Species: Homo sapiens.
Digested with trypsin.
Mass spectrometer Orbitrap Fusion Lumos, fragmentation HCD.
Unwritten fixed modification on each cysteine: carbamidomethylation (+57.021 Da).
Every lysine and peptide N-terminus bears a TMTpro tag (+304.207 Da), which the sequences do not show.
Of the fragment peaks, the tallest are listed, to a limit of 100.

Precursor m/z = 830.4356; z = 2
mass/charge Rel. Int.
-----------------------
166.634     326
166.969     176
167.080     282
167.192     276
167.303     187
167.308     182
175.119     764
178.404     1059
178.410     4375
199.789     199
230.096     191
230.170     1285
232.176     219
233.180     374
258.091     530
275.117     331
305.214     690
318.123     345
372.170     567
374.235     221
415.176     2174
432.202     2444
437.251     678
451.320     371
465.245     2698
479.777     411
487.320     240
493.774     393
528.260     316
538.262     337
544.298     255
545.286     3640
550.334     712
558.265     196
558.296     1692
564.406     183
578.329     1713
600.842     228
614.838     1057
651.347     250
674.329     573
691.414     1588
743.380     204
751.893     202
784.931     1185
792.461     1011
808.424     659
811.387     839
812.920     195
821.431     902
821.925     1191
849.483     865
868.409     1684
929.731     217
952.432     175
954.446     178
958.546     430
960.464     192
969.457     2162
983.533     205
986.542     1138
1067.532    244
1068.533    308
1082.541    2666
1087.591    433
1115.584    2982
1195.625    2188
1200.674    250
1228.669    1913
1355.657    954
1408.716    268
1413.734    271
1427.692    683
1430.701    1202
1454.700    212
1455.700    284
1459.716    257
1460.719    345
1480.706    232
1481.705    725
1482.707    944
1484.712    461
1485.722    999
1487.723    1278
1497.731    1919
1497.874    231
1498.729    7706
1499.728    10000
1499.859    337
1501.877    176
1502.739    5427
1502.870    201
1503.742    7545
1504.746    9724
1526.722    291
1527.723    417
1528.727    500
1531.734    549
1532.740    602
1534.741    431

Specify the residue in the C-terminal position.
Arginine, symbol R.

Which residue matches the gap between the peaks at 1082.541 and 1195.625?
Spacing 113.084 -> leucine or isoleucine (L/I), residue mass 113.084.

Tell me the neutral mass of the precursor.
Evaluating 2 × (m/z − 1.00728) gives 1658.857 Da.

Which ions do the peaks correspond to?
- 175.119: y1 +R
- 432.202: y3 +PC
- 545.286: y4 +L
- 674.329: y5 +E
- 811.387: y6 +H
- 868.409: y7 +G
- 969.457: y8 +T
- 1082.541: y9 +L
- 1195.625: y10 +I
- 465.245: b1 +C
- 578.329: b2 +I
- 691.414: b3 +L
- 792.461: b4 +T
- 849.483: b5 +G
- 986.542: b6 +H
- 493.774: b6++
- 1115.584: b7 +E
- 558.296: b7++
- 1228.669: b8 +L
- 614.838: b8++
- 743.380: b10++ +PC
- 318.123: y2-NH3
- 415.176: y3-NH3
- 528.260: y4-NH3
- 952.432: y8-NH3
- 437.251: a1
- 550.334: a2
- 958.546: a6
- 1087.591: a7
- 1200.674: a8
- 821.431: prec-H2O++
- 821.925: prec-NH3++
- 305.214: intact tag

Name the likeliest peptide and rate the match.
#1 CILTGHELPCR (firm)

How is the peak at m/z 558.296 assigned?
The ion b7++ gives the peak at m/z 558.296; it corresponds to the first 7 residues (CILTGHE), charge 2+.

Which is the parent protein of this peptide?
Surfeit locus protein 2 (SURF2, Q15527), residues 29 to 39.

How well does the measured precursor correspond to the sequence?
From the calculated m/z, 830.4351, an error of +0.6 ppm follows.